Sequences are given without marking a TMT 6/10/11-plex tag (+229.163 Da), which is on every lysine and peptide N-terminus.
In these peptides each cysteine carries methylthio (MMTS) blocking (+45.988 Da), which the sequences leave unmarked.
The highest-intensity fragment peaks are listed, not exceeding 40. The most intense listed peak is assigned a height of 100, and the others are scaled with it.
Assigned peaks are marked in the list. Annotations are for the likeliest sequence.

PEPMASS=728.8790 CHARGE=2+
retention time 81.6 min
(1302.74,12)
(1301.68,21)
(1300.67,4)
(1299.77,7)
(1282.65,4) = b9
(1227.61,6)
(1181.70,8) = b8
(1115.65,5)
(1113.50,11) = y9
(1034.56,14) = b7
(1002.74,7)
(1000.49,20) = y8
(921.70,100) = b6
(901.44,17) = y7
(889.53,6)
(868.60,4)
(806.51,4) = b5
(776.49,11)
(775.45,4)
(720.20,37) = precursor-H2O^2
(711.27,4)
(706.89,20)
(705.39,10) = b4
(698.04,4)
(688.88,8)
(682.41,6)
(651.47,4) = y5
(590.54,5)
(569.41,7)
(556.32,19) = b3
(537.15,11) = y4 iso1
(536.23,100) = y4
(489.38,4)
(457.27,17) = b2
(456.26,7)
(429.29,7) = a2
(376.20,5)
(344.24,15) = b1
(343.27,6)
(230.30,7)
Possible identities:
- NLVCTDLFTR [99%]
Elemental formula: C60[13C]4H106N15[15N]O18S2 | Calculated monoisotopic mass: 1455.7417 Da | Precursor error: +1.2 ppm | Backbone bonds with an ion: 9 of 9 | Taxon: Homo sapiens | Measured neutral mass: 1455.743 Da | Residues whose order the peaks leave open: none

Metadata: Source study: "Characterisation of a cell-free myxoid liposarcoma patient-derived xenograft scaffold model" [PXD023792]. Species: Homo sapiens. Experimental condition: material: decellularised tumour scaffold; clinical group: myxoid liposarcoma. Protease for the digest: trypsin. Tandem mass spectra were obtained on Orbitrap Fusion by means of CID fragmentation. Expect fragment mass errors of up to 0.5 m/z.